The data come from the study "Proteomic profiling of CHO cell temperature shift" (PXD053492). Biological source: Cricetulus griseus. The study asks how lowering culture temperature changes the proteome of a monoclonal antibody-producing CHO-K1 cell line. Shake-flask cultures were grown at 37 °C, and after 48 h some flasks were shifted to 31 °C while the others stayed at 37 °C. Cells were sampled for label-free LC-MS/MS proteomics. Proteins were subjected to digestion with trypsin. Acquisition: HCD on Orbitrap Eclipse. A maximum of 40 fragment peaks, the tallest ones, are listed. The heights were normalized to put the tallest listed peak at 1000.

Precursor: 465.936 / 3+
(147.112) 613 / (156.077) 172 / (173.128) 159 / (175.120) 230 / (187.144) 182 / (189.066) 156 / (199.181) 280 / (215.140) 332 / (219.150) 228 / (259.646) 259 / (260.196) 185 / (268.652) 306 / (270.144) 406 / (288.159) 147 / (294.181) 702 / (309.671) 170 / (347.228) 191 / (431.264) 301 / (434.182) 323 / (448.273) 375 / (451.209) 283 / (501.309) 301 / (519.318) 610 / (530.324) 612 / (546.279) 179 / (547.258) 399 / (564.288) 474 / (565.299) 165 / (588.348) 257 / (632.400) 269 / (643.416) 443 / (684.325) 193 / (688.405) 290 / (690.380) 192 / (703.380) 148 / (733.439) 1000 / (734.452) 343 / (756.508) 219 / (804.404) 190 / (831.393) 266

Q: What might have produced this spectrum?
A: QAHNIVTLATSIK (prob. 99%)

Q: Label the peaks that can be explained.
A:
147.11,y1 +K
260.20,y2 +I
347.23,y3 +S
448.27,y4 +T
519.32,y5 +A
632.40,y6 +L
733.44,y7 +T
530.32,y10++ +NIV
451.21,b4
564.29,b5 +I
501.31,y5-H2O
434.18,b4-NH3
546.28,b5-H2O
547.26,b5-NH3
187.14,internal TL-CO
215.14,internal TL